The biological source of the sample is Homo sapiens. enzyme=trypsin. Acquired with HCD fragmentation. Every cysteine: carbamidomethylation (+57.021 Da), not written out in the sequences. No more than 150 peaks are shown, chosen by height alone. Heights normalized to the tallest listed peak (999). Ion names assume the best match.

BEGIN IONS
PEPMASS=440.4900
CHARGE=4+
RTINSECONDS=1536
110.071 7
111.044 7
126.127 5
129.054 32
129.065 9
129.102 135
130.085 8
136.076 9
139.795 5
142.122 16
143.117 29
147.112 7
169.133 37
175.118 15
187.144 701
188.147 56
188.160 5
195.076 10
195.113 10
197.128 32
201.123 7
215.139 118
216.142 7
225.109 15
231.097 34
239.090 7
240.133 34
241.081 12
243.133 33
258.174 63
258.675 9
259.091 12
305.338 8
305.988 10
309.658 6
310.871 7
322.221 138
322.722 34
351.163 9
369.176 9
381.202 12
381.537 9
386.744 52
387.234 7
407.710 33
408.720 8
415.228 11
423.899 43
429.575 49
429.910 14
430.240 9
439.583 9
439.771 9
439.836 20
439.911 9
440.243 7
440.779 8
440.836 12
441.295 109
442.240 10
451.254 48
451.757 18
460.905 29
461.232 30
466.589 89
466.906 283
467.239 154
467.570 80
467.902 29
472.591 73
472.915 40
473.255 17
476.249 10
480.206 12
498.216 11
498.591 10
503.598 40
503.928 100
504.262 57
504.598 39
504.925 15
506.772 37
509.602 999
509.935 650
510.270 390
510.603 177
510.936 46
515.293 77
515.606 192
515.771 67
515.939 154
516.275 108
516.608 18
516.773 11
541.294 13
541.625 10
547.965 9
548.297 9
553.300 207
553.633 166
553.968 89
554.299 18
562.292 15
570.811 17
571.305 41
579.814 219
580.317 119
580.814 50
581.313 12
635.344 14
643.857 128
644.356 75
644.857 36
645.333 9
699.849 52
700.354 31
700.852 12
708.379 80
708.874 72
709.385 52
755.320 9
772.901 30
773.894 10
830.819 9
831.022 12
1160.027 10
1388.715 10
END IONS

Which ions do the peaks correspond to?
y1 +K (147.112) | y5^2 (322.221) | y6^2 +E (386.744) | y8^2 +QE (515.293) | y9^2 +E (579.814) | y10^2 +K (643.857) | y10^3 (429.575) | y11^2 +E (708.379) | y11^3 (472.591) | y12^2 +E (772.901) | y12^3 (515.606) | y13^3 +L (553.300) | y13^4 (415.228) | b2 +TL (215.139) | y1-18 (129.102) | y1-17 (130.085) | y9-18^2 (570.811) | y9-17^2 (571.305) | y10-17^2 (635.344) | b2-18 (197.128) | a2 (187.144) | internal EE-28 (231.097) | internal EE-18 (241.081) | internal LE (243.133) | internal EE (259.091) | a2 M+1 (188.147) | b2 M+1 (216.142) | y5^2 M+1 (322.722) | y10^3 M+1 (429.910) | y12^3 M+1 (515.939) | y12^3 M+2 (516.275) | y12^3 M+3 (516.608) | y13^3 M+1 (553.633) | y13^3 M+2 (553.968) | y13^3 M+3 (554.299) | y9^2 M+1 (580.317) | y9^2 M+2 (580.814) | y9^2 M+3 (581.313) | y10^2 M+1 (644.356) | y10^2 M+2 (644.857)

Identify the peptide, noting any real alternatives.
TLEEKEQEEARLRK (confidence 99%)